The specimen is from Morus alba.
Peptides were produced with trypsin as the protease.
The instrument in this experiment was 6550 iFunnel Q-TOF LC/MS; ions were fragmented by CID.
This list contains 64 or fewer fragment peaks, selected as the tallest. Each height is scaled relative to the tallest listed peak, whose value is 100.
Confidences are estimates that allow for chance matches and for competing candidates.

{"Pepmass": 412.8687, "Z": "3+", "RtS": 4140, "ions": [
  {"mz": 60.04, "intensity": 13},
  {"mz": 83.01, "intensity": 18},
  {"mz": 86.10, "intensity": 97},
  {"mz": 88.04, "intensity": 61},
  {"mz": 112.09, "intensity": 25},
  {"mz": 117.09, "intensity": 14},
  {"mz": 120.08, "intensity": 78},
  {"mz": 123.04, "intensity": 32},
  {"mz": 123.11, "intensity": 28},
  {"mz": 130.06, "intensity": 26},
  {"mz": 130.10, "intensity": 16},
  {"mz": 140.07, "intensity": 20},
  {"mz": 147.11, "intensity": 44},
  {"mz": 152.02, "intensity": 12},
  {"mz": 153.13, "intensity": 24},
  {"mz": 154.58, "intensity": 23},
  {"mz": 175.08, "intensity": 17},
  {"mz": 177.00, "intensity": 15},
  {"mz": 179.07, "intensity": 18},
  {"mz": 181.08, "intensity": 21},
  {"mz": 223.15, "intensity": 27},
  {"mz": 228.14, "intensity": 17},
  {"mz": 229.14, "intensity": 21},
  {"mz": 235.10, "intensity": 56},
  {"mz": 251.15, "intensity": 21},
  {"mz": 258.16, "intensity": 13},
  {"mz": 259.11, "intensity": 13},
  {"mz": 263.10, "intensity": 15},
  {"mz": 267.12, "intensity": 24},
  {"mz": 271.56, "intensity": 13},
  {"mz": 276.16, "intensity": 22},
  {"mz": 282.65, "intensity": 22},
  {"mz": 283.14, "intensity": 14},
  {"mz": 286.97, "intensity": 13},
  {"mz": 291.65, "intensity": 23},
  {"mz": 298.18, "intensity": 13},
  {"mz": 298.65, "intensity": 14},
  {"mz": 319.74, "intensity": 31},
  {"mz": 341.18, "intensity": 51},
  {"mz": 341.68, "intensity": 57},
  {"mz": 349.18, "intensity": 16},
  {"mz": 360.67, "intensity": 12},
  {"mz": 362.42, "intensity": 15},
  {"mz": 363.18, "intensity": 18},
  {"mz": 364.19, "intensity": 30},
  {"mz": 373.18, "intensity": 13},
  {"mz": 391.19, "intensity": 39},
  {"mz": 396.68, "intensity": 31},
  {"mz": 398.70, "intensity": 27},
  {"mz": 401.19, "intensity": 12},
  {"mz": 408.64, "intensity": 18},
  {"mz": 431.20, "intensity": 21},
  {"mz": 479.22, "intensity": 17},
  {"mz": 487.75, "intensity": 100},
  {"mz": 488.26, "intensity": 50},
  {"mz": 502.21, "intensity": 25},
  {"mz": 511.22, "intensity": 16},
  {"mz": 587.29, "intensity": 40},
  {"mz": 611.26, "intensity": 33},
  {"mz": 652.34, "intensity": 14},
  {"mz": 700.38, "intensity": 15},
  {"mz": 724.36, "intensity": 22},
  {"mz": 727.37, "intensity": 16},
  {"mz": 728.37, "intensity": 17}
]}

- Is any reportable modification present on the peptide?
  Nope.

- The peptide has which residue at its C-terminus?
  K (lysine).

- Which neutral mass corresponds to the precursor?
  1235.584 Da; that is (m/z − 1.00728) times 3.

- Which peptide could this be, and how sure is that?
  DFLHISDFDK
Probability: 95%

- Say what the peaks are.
  60.04 immonium S, 86.10 immonium L/I, 88.04 a1, 120.08 immonium F, 147.11 y1, 235.10 a2, 263.10 b2, 391.19 y3-H2O, 431.20 y7^2, 479.22 b8-H2O^2, 487.75 y8^2, 611.26 y5, 724.36 y6

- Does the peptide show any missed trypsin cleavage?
  The peptide contains none.

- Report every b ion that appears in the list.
  b2.